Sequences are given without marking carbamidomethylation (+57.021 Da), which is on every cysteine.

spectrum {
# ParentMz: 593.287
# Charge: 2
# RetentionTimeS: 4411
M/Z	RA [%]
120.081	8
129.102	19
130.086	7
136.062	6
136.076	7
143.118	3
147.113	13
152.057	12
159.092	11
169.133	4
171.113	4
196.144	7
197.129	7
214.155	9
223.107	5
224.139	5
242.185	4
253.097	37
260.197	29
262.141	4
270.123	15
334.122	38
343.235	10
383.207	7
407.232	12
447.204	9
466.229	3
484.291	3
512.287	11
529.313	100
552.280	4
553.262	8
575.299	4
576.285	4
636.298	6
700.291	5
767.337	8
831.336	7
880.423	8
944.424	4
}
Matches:
1) QLLMM[Oxidation]SGFDK | 0.90
2) QLLM[Oxidation]MSGFDK | 0.05
Positional isomers that this scan does not fully resolve.
Modified residues: oxidation on M5
Chemical formula: C51H84N12O16S2
Matched intensity: 25%
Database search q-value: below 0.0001
Protein match: Aspartate--tRNA(Asp/Asn) ligase (aspS, A0AAI8MMG7)
Position in protein: 200-209
Species: Helicobacter cinaedi
Measured neutral mass: 1184.559 Da
Fragment ions (first sequence): 120.081 -> immonium F, 129.102 -> y1-H2O, 130.086 -> y1-NH3, 147.113 -> y1, 214.155 -> a2, 224.139 -> b2-H2O, 262.141 -> y2, 466.229 -> y4, 553.262 -> y5, 636.298 -> y6-CH4SO, 700.291 -> y6, 767.337 -> y7-CH4SO, 831.336 -> y7, 880.423 -> y8-CH4SO, 944.424 -> y8

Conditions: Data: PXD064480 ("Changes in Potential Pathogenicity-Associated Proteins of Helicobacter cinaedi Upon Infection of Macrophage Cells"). The specimen is from Helicobacter cinaedi CCUG 18818 = ATCC BAA-847. Digest: trypsin. Acquisition was done on Q Exactive HF.